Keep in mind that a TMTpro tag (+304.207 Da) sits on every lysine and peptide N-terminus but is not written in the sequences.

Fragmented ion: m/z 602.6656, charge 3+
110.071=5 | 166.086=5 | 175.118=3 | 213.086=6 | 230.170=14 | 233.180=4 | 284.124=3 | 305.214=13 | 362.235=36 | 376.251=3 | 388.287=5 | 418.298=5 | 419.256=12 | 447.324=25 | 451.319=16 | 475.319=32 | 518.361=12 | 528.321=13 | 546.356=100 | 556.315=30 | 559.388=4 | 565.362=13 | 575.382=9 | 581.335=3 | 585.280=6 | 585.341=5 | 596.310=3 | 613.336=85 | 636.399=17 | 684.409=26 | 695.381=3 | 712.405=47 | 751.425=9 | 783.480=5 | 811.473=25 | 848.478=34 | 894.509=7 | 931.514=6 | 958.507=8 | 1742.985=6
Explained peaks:
ion	m/z
y_1+	451.32
y_2+	565.36
y_3+	636.40
y_4+	751.43
y_5+	848.48
b_1+	419.26
b_2+	556.32
b_3+	613.34
b_4+	712.41
b_5+	811.47
b_6+	958.51
y_6-CH4SO+	931.51
b_3-NH3+	596.31
b_4-NH3+	695.38
b_6-CH4SO+	894.51
a_2+	528.32
a_3+	585.34
a_4+	684.41
a_5+	783.48
p-CH4SO+++	581.34
PD internal	213.09
PDA internal	284.12
imm H	110.07
intact tag	305.21
Suggested sequence: NHGVVM(+15.99)PDANK - firm, 99%
Mods: oxidation on M6
Elemental formula: C65[13C]14H130N18[15N]4O23S
Theoretical neutral mass: 1804.9751 Da
Precursor mass error: -0.1 ppm
Source protein: Methylmalonate-semialdehyde/malonate-semialdehyde dehydrogenase [acylating], mitochondrial (Aldh6a1, Q9EQ20)
Neutral mass: 1804.975 Da
Stretches of unproven order: none

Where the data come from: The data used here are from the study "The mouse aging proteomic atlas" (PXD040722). Sample organism: Mus musculus. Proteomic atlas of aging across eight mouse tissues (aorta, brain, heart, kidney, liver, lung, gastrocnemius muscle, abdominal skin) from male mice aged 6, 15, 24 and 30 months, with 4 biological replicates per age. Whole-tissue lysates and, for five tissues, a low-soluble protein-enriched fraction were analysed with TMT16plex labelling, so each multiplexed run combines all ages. Conditions of this sample: strain: C57BL/6J; genotype: wild type; mixed in run: ages 6, 15, 24 and 30 months. Proteins were proteolysed with trypsin. What were the spectra measured on? Orbitrap Fusion Lumos.